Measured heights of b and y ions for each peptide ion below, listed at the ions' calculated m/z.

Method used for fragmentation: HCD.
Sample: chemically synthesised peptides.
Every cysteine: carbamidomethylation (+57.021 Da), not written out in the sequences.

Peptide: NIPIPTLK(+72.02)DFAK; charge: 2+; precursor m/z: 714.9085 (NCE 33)
147.11 : 3% [y1] / 218.15 : 1% [y2] / 228.13 : 14% [b2] / 325.19 : 6% [b3] / 365.22 : 4% [y3] / 397.23 : 1% [y6(2+)] / 438.27 : 1% [b4] / 447.75 : 1% [y7(2+)] / 480.25 : 5% [y4] / 496.28 : 39% [y8(2+)]
552.82 : 2% [y9(2+)] / 601.34 : 1% [y10(2+)] / 680.36 : 9% [y5] / 793.45 : 10% [y6] / 894.49 : 9% [y7] / 991.55 : 100% [y8] / 1104.63 : 3% [y9] / 1201.68 : 41% [y10]

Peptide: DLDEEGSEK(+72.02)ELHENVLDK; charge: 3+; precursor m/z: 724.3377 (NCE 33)
147.11 : 64% [y1] / 229.12 : 100% [b2] / 262.14 : 67% [y2] / 344.15 : 53% [b3] / 375.22 : 32% [y3] / 484.26 : 11% [y8(2+)] / 588.34 : 18% [y5] / 648.84 : 26% [y10(2+)] / 713.36 : 16% [y11(2+)] / 717.38 : 25% [y6]
756.88 : 21% [y12(2+)] / 785.39 : 46% [y13(2+)] / 849.91 : 39% [y14(2+)] / 854.44 : 38% [y7] / 914.43 : 28% [y15(2+)] / 967.52 : 31% [y8] / 971.95 : 45% [y16(2+)] / 1096.56 : 37% [y9] / 1296.68 : 17% [y10]

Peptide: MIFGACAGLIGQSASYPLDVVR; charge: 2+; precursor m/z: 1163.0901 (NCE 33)
175.12 : 40% [y1] / 245.13 : 15% [b2] / 274.19 : 9% [y2] / 373.26 : 52% [y3] / 488.28 : 9% [y4] / 698.42 : 47% [y6] / 861.48 : 19% [y7] / 948.51 : 20% [y8] / 1019.55 : 17% [y9] / 1106.58 : 27% [y10]
1291.66 : 100% [y12] / 1404.75 : 46% [y13] / 1574.85 : 39% [y15] / 1645.89 : 22% [y16] / 1805.92 : 7% [y17] / 1933.98 : 6% [y19]

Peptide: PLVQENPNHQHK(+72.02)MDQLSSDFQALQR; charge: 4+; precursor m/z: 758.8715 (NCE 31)
175.12 : 54% [y1] / 208.63 : 3% [y3(2+)] / 211.14 : 58% [b2] / 303.18 : 32% [y2] / 308.18 : 5% [y5(2+)] / 310.21 : 30% [b3] / 381.72 : 9% [y6(2+)] / 416.26 : 40% [y3] / 438.27 : 15% [b4] / 439.23 : 5% [y7(2+)]
482.75 : 5% [y8(2+)] / 487.30 : 100% [y4] / 498.92 : 13% [b12(3+)] / 542.60 : 4% [b13(3+)] / 567.31 : 5% [b5] / 579.29 : 14% [b10(2+)] / 580.29 : 5% [y14(3+)] / 580.94 : 30% [b14(3+)] / 615.36 : 65% [y5] / 623.63 : 35% [b15(3+)]
647.82 : 4% [b11(2+)] / 661.32 : 18% [b16(3+)] / 681.36 : 12% [b6] / 690.33 : 2% [b17(3+)] / 704.35 : 14% [y12(2+)] / 714.34 : 3% [y17(3+)] / 747.88 : 16% [b12(2+)] / 757.69 : 3% [b19(3+)] / 762.43 : 51% [y6] / 778.41 : 2% [b7]
813.40 : 13% [b13(2+)] / 870.91 : 42% [b14(2+)] / 873.07 : 9% [b22(3+)] / 877.45 : 36% [y7] / 892.45 : 9% [b8] / 908.42 : 2% [y22(3+)] / 934.94 : 54% [b15(2+)] / 938.45 : 8% [y15(2+)] / 953.46 : 5% [b24(3+)] / 964.48 : 54% [y8]
991.48 : 20% [b16(2+)] / 1002.48 : 4% [y16(2+)] / 1029.51 : 9% [b9] / 1035.00 : 8% [b17(2+)] / 1051.52 : 68% [y9] / 1078.51 : 8% [b18(2+)] / 1128.03 : 13% [y18(2+)] / 1136.03 : 8% [b19(2+)] / 1157.57 : 6% [b10] / 1164.60 : 10% [y10]
1209.56 : 4% [b20(2+)] / 1273.59 : 1% [b21(2+)] / 1292.66 : 2% [y11] / 1294.63 : 4% [b11] / 1407.69 : 1% [y12] / 1494.74 : 3% [b12] / 1740.81 : 1% [b14]

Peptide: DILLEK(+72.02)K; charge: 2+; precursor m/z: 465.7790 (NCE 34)
147.11 : 57% [y1] / 229.12 : 68% [b2] / 342.20 : 9% [b3] / 347.23 : 100% [y2] / 476.27 : 42% [y3] / 589.36 : 68% [y4] / 702.44 : 88% [y5]

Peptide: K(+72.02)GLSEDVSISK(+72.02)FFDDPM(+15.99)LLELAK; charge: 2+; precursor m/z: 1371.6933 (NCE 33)
147.11 : 14% [y1] / 218.15 : 25% [y2] / 258.14 : 69% [b2] / 331.23 : 24% [y3] / 371.23 : 90% [b3] / 458.26 : 36% [b4] / 460.28 : 40% [y4] / 573.36 : 32% [y5] / 587.30 : 17% [b5] / 686.44 : 9% [y6]
702.33 : 45% [b6] / 801.40 : 24% [b7] / 871.44 : 12% [y14(2+)] / 888.43 : 19% [b8] / 930.53 : 100% [y8] / 1045.56 : 17% [y9] / 1160.59 : 16% [y10] / 1307.66 : 29% [y11] / 1454.72 : 33% [y12] / 1741.87 : 24% [y14]